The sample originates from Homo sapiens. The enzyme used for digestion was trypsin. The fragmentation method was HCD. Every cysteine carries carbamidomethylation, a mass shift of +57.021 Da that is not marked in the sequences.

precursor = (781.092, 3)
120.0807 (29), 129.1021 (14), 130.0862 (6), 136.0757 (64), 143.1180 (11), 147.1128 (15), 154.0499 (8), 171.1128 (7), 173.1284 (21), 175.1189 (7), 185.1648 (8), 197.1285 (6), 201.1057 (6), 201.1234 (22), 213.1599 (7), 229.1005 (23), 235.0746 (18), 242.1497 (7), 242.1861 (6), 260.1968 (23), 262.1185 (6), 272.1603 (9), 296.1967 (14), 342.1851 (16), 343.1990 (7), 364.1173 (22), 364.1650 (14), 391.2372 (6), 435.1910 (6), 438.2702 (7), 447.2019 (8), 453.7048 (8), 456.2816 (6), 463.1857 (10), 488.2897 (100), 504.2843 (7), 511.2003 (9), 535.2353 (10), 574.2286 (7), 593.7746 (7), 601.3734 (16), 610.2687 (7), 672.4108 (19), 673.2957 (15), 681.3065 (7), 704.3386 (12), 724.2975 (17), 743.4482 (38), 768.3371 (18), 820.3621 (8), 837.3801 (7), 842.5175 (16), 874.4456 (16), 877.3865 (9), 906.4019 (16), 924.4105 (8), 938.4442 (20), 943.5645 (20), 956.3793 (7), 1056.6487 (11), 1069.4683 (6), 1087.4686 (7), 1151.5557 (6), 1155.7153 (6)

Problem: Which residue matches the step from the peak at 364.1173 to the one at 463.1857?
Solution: The spacing of 99.0684 matches valine (V), whose residue mass is 99.0684.

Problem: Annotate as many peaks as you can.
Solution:
imm(F) 120.0807
y1-H2O 129.1021
y1-NH3 130.0862
imm(Y) 136.0757
VA-CO internal 143.1180
y1 147.1128
VA internal 171.1128
LS-CO internal 173.1284
VL-CO internal 185.1648
PM-CO internal 201.1057
LS internal 201.1234
VL internal 213.1599
PM internal 229.1005
b2 235.0746
VAA internal 242.1497
y2-H2O 242.1861
y2 260.1968
NF internal 262.1185
TVA internal 272.1603
LPM internal 342.1851
TVAA internal 343.1990
b3 364.1173
y3 391.2372
a4 435.1910
b4 463.1857
y4 488.2897
y5 601.3734
y6 672.4108
b6 724.2975
y7 743.4482
b7-NH3 820.3621
b7 837.3801
y8 842.5175
b8-H2O 906.4019
b8 924.4105
y9 943.5645
y10 1056.6487
b9-H2O 1069.4683
b9 1087.4686
y11 1155.7153

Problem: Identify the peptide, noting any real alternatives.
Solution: SM[Oxidation]EVNFLSYVVLTVAALPMLK
Conf.: 99%

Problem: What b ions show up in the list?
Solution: b2, b3, b4, b6, b7, b8 and b9.

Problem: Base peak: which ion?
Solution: The signal at m/z 488.2897 corresponds to y4, namely the last 4 residues (PMLK), charge 1+.